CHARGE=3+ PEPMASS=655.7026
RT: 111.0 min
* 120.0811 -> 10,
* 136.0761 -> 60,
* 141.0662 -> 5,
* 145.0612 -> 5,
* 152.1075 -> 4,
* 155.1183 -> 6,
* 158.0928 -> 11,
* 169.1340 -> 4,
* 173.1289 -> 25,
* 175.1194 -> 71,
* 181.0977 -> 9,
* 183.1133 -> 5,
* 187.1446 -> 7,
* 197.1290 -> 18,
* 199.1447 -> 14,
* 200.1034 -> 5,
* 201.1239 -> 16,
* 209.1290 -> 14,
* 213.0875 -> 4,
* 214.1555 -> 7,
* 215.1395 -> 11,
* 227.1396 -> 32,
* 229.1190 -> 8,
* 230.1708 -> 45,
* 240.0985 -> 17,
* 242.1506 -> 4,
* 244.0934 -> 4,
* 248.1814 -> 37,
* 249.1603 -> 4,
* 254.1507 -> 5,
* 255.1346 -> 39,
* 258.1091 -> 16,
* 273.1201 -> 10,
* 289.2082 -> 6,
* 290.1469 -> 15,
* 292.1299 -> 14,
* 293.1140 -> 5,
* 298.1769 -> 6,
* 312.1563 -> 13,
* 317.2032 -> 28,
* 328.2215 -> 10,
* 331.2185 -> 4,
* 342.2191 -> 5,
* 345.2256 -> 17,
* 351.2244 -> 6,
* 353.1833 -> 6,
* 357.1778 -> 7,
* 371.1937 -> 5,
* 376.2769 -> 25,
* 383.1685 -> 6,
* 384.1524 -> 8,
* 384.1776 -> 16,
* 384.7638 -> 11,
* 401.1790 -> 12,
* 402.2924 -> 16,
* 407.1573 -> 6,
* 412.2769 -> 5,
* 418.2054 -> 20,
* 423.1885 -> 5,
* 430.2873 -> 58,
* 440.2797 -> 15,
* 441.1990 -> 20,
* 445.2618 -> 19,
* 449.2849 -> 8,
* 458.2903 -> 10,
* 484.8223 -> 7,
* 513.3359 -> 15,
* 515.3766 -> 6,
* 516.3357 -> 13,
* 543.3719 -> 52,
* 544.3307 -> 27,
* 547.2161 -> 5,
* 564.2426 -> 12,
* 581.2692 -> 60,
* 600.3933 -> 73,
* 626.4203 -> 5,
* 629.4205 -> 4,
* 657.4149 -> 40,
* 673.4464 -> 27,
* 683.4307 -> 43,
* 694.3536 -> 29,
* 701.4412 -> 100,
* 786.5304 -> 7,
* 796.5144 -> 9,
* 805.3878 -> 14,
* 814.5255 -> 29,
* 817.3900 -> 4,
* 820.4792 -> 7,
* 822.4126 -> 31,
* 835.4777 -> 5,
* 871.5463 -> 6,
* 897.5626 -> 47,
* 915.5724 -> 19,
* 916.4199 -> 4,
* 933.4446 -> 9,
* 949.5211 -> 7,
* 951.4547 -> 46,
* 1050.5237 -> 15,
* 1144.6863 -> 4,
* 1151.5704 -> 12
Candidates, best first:
- [TMT6plex]-SILGTLTVEQIYQDR (99%)
Precursor mass error: +4.0 ppm; Matched intensity: 68%; Cleavages seen: 14 of 14; Protein match: Flotillin-2 (Flot2, Q60634); Residues whose order the peaks leave open: none
Annotation: immonium Y (136.0761); y1-NH3 (158.0928); internal TV-CO (173.1289); y1 (175.1194); internal TV-H2O (183.1133); internal TL-CO (187.1446); internal TL-H2O (197.1290); internal TV (201.1239); internal QI-CO (214.1555); internal TL (215.1395); internal VE (229.1190); whole tag (230.1708); internal EQ-H2O (240.0985); internal QI (242.1506); internal QD (244.0934); internal EQ (258.1091); y2-NH3 (273.1201); a1 (289.2082); y2 (290.1469); internal YQ (292.1299); b1 (317.2032); internal EQI-H2O (353.1833); internal VEQ (357.1778); internal EQI (371.1937); y3-NH3 (401.1790); a2 (402.2924); internal YQD (407.1573); b2-H2O (412.2769); y3 (418.2054); b2 (430.2873); a3 (515.3766); b3 (543.3719); y4-NH3 (564.2426); y4 (581.2692); b4 (600.3933); a5 (673.4464); b5-H2O (683.4307); y5 (694.3536); b5 (701.4412); a6 (786.5304); b6-H2O (796.5144); y6-NH3 (805.3878); b6 (814.5255); y6 (822.4126); b7-H2O (897.5626); b7 (915.5724); y7-H2O (933.4446); y7 (951.4547); y8 (1050.5237); y9 (1151.5704)

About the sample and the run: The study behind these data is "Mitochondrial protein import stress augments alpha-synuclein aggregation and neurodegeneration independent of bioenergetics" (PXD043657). Organism of origin: Mus musculus. Conditions of this sample: material: spinal cord, Triton X-100 insoluble fraction; extract: 0.5% Triton X-100 insoluble fraction. Enzyme: trypsin. Note that the instrument was Orbitrap Fusion Lumos.